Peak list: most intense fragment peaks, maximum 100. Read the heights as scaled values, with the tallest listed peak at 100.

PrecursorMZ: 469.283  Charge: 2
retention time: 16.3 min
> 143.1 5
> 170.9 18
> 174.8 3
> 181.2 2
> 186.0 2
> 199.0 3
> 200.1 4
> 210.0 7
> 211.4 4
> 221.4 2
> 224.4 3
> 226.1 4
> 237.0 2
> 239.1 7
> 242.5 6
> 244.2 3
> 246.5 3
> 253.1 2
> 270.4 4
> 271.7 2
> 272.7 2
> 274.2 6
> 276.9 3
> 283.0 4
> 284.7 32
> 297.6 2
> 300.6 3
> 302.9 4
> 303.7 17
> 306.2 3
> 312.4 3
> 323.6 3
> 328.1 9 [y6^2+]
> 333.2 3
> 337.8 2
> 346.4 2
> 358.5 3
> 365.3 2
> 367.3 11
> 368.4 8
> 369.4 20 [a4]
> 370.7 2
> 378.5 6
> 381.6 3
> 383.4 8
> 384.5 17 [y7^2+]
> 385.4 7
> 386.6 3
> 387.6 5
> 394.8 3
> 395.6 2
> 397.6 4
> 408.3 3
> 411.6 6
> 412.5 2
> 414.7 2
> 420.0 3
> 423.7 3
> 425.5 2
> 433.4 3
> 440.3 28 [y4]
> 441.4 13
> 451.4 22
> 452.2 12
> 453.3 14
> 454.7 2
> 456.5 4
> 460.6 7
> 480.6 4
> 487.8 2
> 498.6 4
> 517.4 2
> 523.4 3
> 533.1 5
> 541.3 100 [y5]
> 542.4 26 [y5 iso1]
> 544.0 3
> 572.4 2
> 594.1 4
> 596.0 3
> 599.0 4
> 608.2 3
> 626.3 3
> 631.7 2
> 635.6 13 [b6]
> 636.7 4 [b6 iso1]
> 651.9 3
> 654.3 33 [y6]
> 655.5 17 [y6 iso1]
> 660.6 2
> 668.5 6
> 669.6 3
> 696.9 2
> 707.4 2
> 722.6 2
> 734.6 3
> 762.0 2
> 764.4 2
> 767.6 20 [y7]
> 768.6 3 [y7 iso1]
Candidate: VALLTHGAR - near certain
PTMs: none
Molecular formula: C41H72N14O11
Monoisotopic mass: 936.5505 Da
Backbone bonds with an ion: 5 of 8
Protein: NlpC/P60 domain-containing protein (SLIV_14975, A0ABM5R148)
Species: Streptomyces lividans

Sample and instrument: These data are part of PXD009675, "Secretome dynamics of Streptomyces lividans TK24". In terms of species, the sample is from Streptomyces lividans TK24. Conditions of this sample: strain: TK24; material: culture supernatant (secretome); medium: minimal medium; time: late-log exponential phase; method: in-solution digestion. Proteolysis was carried out with trypsin. These are CID spectra. Expect fragment mass errors of up to 0.5 m/z.